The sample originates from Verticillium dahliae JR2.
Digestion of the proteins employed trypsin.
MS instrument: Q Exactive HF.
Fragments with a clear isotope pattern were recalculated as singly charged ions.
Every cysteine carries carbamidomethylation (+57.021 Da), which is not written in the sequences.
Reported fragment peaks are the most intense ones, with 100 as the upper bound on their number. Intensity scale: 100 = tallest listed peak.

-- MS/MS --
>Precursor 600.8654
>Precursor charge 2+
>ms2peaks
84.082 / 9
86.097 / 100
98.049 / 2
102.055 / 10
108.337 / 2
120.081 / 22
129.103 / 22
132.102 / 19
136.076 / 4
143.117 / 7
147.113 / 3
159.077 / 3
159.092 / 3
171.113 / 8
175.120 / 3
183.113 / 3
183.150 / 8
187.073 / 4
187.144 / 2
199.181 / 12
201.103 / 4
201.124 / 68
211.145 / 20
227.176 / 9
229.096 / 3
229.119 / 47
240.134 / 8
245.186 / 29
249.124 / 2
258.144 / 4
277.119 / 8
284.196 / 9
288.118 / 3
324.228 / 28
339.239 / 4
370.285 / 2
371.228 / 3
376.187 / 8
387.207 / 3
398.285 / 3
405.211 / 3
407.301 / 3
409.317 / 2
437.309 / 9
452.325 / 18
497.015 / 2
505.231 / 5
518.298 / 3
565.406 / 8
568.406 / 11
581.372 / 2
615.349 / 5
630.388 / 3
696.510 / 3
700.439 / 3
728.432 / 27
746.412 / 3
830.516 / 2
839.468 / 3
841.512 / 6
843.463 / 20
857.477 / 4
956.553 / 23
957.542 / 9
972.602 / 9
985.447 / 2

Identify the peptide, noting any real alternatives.
  VEFEKPLILL [0.99]

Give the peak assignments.
K-NH3 immonium 84.08, L/I immonium 86.10, E immonium 102.06, F immonium 120.08, y1 132.10, internal PL-CO 183.15, a2 201.12, internal PL 211.15, y2-H2O 227.18, b2 229.12, internal EK-H2O 240.13, y2 245.19, internal EF-CO 249.12, internal EK 258.14, internal EF 277.12, internal PLI 324.23, internal KPL 339.24, b3 376.19, internal FEK 405.21, internal KPLI 452.33, b4 505.23, y5 568.41, y6 696.51, b7 843.46, b8 956.55